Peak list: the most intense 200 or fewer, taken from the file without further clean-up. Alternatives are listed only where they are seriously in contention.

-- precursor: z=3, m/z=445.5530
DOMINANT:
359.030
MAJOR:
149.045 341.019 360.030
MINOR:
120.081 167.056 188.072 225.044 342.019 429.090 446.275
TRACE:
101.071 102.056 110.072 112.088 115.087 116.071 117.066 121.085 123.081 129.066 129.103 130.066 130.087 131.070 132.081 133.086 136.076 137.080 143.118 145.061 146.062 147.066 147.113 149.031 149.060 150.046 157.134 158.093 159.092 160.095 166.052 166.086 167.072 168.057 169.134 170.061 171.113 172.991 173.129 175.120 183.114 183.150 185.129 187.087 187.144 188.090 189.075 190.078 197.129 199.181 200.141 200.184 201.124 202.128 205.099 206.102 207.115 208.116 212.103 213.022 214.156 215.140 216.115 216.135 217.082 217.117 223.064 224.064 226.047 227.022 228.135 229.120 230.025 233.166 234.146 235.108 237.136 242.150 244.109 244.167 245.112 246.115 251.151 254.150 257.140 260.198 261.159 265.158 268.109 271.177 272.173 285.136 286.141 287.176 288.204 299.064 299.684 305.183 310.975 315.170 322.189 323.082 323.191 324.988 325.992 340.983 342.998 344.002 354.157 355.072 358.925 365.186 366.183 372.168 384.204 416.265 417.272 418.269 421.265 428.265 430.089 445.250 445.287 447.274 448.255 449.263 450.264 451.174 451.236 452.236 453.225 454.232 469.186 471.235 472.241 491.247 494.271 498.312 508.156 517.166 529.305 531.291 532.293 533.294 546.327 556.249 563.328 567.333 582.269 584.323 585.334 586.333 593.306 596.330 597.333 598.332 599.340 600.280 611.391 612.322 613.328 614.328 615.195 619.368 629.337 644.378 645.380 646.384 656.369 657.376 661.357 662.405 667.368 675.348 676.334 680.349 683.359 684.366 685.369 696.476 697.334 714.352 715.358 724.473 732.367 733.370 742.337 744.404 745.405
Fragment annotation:
175.120: y1
288.204: y2
593.306: y5
285.136: b2
384.204: b3
556.249: b5
742.337: b6
158.093: y1-NH3
271.177: y2-NH3
428.265: y4-H2O
257.140: a2
110.072: Imm-H
112.088: Imm-R-NH3
120.081: Imm-F
159.092: Imm-W
121.085: Imm-F isotope
160.095: Imm-W isotope
286.141: b2 isotope
Possible peptides:
1. FHVGDWM(+15.99)GTIR (tentative)

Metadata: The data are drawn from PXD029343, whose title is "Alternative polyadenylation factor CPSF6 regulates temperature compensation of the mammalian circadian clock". Taxonomy: Homo sapiens. Recorded for this sample: strain: U-2 OS; material: cells. Digestion was done with trypsin. Spectra were recorded on Q Exactive HF using HCD fragmentation.